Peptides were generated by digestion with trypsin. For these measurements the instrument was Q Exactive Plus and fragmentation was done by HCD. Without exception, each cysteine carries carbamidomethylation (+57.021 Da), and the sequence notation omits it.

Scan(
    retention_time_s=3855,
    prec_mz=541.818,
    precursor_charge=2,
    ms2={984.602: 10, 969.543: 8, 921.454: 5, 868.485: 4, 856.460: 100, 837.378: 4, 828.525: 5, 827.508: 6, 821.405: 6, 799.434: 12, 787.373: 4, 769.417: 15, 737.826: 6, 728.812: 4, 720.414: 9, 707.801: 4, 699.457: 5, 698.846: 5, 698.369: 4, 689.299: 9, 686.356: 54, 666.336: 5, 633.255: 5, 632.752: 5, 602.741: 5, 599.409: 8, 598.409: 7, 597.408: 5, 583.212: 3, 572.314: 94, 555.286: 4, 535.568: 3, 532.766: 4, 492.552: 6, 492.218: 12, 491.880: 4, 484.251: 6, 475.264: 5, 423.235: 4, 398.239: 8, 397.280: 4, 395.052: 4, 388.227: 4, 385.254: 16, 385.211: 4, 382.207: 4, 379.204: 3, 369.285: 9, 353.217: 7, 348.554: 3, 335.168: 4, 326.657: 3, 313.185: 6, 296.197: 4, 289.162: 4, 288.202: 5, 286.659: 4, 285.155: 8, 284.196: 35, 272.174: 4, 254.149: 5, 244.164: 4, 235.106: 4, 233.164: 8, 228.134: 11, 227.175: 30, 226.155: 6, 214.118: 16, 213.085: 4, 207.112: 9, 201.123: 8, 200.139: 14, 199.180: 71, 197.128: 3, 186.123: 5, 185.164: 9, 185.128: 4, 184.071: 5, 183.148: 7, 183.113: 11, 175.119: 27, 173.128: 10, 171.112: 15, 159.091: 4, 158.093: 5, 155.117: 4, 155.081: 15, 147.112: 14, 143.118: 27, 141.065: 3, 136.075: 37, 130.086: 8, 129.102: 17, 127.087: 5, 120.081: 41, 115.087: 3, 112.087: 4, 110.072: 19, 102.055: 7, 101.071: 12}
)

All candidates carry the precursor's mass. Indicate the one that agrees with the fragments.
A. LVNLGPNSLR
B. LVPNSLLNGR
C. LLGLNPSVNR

Answer C: LLGLNPSVNR.

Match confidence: near certain
Ion assignments:
m/z 112.087: Imm-R-NH3
m/z 143.118: internal LG-CO
m/z 158.093: y1-NH3
m/z 171.112: internal LG
m/z 175.119: y1
m/z 186.123: internal VN-CO
m/z 199.180: a2
m/z 200.139: internal LN-CO
m/z 214.118: internal VN
m/z 227.175: b2
m/z 228.134: internal LN
m/z 284.196: b3
m/z 285.155: internal GLN
m/z 286.659: y5²⁺
m/z 289.162: y2
m/z 335.168: y6-NH3²⁺
m/z 369.285: a4
m/z 382.207: internal GLNP
m/z 388.227: y3
m/z 397.280: b4
m/z 398.239: internal LGLN
m/z 475.264: y4
m/z 555.286: y5-NH3
m/z 572.314: y5
m/z 686.356: y6
m/z 799.434: y7
m/z 856.460: y8
m/z 969.543: y9